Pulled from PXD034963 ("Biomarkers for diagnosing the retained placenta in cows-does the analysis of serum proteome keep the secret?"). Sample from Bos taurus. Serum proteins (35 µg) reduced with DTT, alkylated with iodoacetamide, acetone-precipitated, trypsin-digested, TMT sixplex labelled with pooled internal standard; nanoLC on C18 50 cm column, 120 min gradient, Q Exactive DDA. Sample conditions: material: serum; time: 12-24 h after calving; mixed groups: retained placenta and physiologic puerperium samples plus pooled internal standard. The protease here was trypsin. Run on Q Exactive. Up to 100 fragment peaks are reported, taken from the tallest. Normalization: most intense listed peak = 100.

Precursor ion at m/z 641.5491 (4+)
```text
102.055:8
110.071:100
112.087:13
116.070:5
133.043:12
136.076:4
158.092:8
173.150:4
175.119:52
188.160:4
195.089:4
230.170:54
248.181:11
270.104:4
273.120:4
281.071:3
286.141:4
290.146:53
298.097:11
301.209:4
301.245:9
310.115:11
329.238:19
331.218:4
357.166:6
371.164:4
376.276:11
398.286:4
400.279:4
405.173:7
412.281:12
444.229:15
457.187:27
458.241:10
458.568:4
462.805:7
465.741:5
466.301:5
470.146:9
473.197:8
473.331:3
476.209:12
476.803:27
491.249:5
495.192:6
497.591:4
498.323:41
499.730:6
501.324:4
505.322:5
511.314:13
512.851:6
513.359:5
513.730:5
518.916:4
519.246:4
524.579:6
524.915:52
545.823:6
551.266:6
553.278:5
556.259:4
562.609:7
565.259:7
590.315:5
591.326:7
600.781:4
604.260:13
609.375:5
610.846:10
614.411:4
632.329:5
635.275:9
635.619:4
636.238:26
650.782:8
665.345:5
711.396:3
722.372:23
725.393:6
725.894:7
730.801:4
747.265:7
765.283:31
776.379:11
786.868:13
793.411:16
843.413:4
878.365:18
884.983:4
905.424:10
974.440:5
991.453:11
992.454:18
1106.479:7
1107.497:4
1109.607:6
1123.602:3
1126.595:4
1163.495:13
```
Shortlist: {"[TMT6plex]-VHK[TMT6plex]EC[Trioxidation]C[Carbamidomethyl]HGDLLEC[Carbamidomethyl]ADDR": 0.90}
PTMs: a TMT 6/10/11-plex tag on the N-terminus, a TMT 6/10/11-plex tag on K3, trioxidation on C5, carbamidomethylation on C6 and carbamidomethylation on C13 | Elemental formula: C97[13C]8H169N29[15N]2O37S3 | Monoisotopic mass: 2562.1667 Da | Intensity explained: 56% | Protein: Albumin (ALB, P02769) | Residues: 264-280 | Organism: Bos taurus | Measured neutral mass: 2562.167 Da
Peak identities: imm E at 102.06, imm H at 110.07, imm R-NH3 at 112.09, imm C(cam) at 133.04, y1-NH3+ at 158.09, y1+ at 175.12, int. HG at 195.09, cleaved tag at 230.17, int. C[Carbamidomethyl]H-CO at 270.10, y2-NH3+ at 273.12, int. GDL at 286.14, y2+ at 290.15, int. C[Carbamidomethyl]H at 298.10, a1+ at 301.25, y5-NH3++ at 310.12, b1+ at 329.24, y3+ at 405.17, b3++ at 412.28, b2+ at 466.30, int. C[Carbamidomethyl]HGD at 470.15, y4+ at 476.21, b4++ at 476.80, b9+++ at 524.92, b10+++ at 562.61, y5+ at 636.24, y11++ at 650.78, y12++ at 730.80, y6+ at 765.28, b9++ at 786.87, b10++ at 843.41, y7+ at 878.37, y8+ at 991.45, y9+ at 1106.48, y10+ at 1163.50